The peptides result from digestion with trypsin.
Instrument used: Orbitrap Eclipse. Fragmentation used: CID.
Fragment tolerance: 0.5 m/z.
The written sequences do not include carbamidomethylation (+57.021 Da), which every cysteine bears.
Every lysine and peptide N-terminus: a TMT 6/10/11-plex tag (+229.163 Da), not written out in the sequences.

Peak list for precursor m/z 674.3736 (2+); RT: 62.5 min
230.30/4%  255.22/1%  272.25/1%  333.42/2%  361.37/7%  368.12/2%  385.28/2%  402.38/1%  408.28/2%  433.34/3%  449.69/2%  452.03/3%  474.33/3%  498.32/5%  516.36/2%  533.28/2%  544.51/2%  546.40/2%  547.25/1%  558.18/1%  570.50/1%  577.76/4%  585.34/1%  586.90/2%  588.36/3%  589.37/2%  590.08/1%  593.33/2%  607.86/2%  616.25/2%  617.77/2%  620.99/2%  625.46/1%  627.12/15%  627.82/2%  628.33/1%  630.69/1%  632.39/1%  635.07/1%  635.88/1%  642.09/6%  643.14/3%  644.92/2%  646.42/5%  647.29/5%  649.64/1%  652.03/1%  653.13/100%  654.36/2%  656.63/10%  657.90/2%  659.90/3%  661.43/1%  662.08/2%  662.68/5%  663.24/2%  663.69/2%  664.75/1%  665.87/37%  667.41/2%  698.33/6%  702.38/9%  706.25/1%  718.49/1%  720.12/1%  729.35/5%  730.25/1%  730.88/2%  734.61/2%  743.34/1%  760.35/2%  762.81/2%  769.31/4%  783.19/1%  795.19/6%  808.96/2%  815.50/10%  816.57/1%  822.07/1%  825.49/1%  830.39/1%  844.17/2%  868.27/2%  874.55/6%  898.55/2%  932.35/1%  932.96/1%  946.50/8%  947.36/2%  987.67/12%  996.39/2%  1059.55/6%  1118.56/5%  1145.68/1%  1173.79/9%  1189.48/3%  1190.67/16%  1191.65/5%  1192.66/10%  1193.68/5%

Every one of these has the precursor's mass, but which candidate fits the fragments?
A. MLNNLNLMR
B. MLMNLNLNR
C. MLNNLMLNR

MLNNLMLNR, listed as C. Matched b and y fragment ions: 11 for A, 10 for B and 14 for C.

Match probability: 0.99
Annotated peaks: 987.67 y8 | 815.50 b5 | 1173.79 b8 | 702.38 b4 | 946.50 b6 | 361.37 b1 | 1059.55 b7 | 874.55 y7 | 646.42 y5 | 588.36 b3 | 474.33 b2 | 760.35 y6 | 947.36 b6 isotope | 816.57 b5 isotope